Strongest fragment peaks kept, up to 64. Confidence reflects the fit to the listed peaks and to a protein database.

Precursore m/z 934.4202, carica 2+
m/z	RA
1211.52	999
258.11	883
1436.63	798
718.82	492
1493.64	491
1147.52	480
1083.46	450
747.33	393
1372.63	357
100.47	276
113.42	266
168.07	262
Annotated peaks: {"1211.52": "y_12", "258.11": "b_3-H2O", "1436.63": "y_15", "718.82": "y_15++", "1493.64": "b_17", "1147.52": "y_12-CH4SO", "1083.46": "y_10", "747.33": "y_16++", "1372.63": "y_15-CH4SO"}
Peptide matches:
  TSSVGPGAGAGSVM[Oxidation]GC[Carbamidomethyl]TEAR - 90%
Mods: oxidation on M14 and carbamidomethylation on C16
Calculated mass: 1866.8200 Da
Intensity explained: 87%
Taxon: Mus musculus
Stretches of unproven order: T1-V4, P6-A8, G9-A10, G11-T17, E18-R20

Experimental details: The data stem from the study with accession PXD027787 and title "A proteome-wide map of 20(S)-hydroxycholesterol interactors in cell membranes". The sample is from Mus musculus. A biotinylated, photoreactive chemoproteomics probe mimicking the osteogenic oxysterol 20(S)-hydroxycholesterol was used to map its protein interactors in membranes of living mouse fibroblasts. Probe pulldowns with competition by 20(S)-hydroxycholesterol and related sterols were quantified by TMT multiplexing or label-free analysis. Digestion was done with trypsin. The experiment used HCD for fragmentation.